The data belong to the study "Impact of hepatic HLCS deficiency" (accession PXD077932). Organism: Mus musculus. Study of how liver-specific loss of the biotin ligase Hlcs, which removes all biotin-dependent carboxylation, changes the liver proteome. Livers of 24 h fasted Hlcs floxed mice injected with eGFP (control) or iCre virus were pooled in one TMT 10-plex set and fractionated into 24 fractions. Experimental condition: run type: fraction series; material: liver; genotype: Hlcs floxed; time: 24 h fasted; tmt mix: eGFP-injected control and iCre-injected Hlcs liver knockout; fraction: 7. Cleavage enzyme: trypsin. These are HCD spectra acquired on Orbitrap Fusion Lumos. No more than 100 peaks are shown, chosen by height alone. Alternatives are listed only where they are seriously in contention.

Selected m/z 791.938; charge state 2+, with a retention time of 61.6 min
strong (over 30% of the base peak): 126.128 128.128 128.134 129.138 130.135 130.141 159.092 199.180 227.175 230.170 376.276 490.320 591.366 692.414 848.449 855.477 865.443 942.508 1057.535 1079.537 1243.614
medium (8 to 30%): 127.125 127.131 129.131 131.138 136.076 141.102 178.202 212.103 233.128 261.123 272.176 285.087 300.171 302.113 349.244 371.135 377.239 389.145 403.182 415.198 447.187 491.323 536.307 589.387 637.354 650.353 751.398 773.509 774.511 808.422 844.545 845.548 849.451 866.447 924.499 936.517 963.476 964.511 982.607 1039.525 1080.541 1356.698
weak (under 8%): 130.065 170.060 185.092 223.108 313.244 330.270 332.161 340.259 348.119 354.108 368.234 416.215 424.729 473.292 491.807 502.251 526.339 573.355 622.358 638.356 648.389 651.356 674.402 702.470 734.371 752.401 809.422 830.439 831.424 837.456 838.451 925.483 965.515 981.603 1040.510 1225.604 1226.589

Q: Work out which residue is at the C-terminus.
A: Lysine, i.e. K.

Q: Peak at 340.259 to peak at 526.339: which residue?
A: For a gap of 186.080, the match is tryptophan (W), with residue mass 186.079.

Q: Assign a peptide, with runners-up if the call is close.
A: LIIWDSYTTNK(tmt), very strong

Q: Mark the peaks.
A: intact tag at 230.17 | a(2) at 199.18 | y(4) at 692.41 | b(2) at 227.18 | y(7) at 1057.54 | y(3) at 591.37 | y(6) at 942.51 | y(2) at 490.32 | y(1) at 376.28 | reporter at 129.14 | reporter at 126.13 | reporter at 130.14 | y(8) at 1243.61 | y(5) at 855.48 | reporter at 128.13 | imm W at 159.09 | reporter at 130.14 | reporter at 128.13 | reporter at 127.13 | imm Y at 136.08 | internal WD at 302.11 | reporter at 131.14 | internal IW-CO at 272.18 | internal IW at 300.17 | internal IWD at 415.20 | reporter at 129.13 | reporter at 127.13 | y(7)-H2O at 1039.53 | y(9) at 1356.70 | y(6)-H2O at 924.50 | internal WDS-H2O at 371.14 | y(2) M+1 at 491.32 | internal WDS at 389.15 | y(8)-H2O at 1225.60 | b(3) at 340.26 | y(2)-NH3 at 473.29 | y(4)-H2O at 674.40 | b(4) at 526.34 | y(6)-NH3 at 925.48 | y(8)-NH3 at 1226.59 | y(7)-NH3 at 1040.51 | y(3)-H2O at 573.36

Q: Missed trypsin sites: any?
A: None.

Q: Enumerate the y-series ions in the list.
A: y1, y2, y3, y4, y5, y6, y7, y8 and y9.